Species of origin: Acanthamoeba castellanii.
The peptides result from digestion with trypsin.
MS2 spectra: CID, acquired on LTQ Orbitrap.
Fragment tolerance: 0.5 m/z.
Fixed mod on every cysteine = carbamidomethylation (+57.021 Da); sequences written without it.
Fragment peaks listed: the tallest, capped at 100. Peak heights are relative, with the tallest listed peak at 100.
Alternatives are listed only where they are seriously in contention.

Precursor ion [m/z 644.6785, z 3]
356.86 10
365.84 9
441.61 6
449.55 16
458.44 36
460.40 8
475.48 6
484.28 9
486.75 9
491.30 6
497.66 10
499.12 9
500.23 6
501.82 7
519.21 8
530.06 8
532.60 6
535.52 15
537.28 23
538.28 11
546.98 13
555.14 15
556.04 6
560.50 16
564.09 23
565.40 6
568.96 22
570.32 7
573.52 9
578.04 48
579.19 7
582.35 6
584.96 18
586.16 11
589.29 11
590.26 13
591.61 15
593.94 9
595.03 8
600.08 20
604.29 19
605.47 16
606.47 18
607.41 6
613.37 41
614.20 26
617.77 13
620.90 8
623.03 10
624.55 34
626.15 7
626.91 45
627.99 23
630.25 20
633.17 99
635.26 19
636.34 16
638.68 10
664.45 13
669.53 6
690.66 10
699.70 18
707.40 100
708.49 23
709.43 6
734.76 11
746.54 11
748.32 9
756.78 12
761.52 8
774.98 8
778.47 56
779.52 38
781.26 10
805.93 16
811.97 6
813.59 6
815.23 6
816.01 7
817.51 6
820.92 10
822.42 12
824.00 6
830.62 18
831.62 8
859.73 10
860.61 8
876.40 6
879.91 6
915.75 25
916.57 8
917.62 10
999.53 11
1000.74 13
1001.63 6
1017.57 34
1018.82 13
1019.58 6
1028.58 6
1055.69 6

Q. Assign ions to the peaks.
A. y5 = 606.47 | y6 +T = 707.40 | y7 +A = 778.47 | y8 2+ +H = 458.44 | y10 2+ +GT = 537.28 | y11 2+ +L = 593.94 | b9 = 1017.57 | b10 2+ +H = 578.04 | b11 2+ +A = 613.37 | b13 2+ +TA = 699.70 | y5 13C = 607.41 | y6 13C = 708.49

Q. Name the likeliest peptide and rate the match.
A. FRNNLTLGTHATANFVR (99%)

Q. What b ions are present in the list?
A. b9, b10, b11 and b13.